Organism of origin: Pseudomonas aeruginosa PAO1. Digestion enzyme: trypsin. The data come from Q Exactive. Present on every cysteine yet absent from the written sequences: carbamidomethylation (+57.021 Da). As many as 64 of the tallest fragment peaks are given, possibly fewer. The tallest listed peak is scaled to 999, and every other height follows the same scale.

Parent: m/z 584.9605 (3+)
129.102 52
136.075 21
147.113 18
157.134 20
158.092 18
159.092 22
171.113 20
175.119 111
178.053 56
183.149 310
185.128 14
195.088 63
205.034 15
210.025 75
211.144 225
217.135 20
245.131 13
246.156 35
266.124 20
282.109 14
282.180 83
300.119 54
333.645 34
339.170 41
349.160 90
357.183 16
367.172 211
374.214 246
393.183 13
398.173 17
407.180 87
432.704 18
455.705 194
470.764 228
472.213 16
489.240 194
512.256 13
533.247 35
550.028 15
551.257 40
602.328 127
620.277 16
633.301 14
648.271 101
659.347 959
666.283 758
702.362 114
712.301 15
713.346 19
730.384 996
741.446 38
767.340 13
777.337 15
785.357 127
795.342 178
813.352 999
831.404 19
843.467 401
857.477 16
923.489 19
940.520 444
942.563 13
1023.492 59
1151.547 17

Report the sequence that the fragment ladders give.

The precursor appears at m/z 584.9605 with charge 3+; its neutral mass is 1751.860 Da.

In the y series, reading runs from the C-terminus and begins at water plus a proton (19.018):
y1 175.119: +156.101 = R
y2 246.156: +71.037 = A
y3 374.214: +128.058 = Q
y4 489.240: +115.026 = D
y5 602.328: +113.088 = L/I
y6 659.347: +57.019 = G
y7 730.384: +71.037 = A
y8 843.467: +113.083 = L/I
y9 940.520: +97.053 = P
Last y ion to MH+: 812.35 = a gap that this step does not resolve

b series, N-terminal end first, starting from the mass of a proton (1.007):
b2 195.088: +194.081 = a mass that would fit G + H
b3 266.124: +71.036 = A
b4 367.172: +101.048 = T
b6 551.257: +184.085 = a mass that would fit P + S
b7 666.283: +115.026 = D
b8 813.352: +147.069 = F
b10 1023.492: +210.140 = a mass that would fit L/I + P
b ion 1151.547: +128.055 = a mass that would fit Q, or A + G

These singly charged ions give only part of the sequence: [194.081]AT[184.085]DFPLAGLDQAR. L stands for leucine or isoleucine, which have the same mass.

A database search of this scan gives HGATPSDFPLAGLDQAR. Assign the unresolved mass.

Gap 194.081 -> HG (194.080)
Gap 184.085 -> PS (184.085)
Peptide mass: 1751.859 Da (calculated).

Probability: 99%
Peak assignments:
internal LA-CO 157.134
y1-NH3 158.092
internal GL 171.113
y1 175.119
internal PL-CO 183.149
internal LA 185.128
b2 195.088
internal PL 211.144
internal FP-CO 217.135
internal FP 245.131
y2 246.156
b3 266.124
internal PSD-H2O 282.109
internal PLA 282.180
internal PSD 300.119
b7++ 333.645
b4-H2O 349.160
b4 367.172
y3 374.214
b8-H2O++ 398.173
b8++ 407.180
b9++ 455.705
y9++ 470.764
y4-NH3 472.213
y4 489.240
b6-H2O 533.247
b6 551.257
y5 602.328
b7-H2O 648.271
y6 659.347
b7 666.283
y7 730.384
a8 785.357
b8-H2O 795.342
b8 813.352
y8 843.467
y9-NH3 923.489
y9 940.520
b10 1023.492
b12 1151.547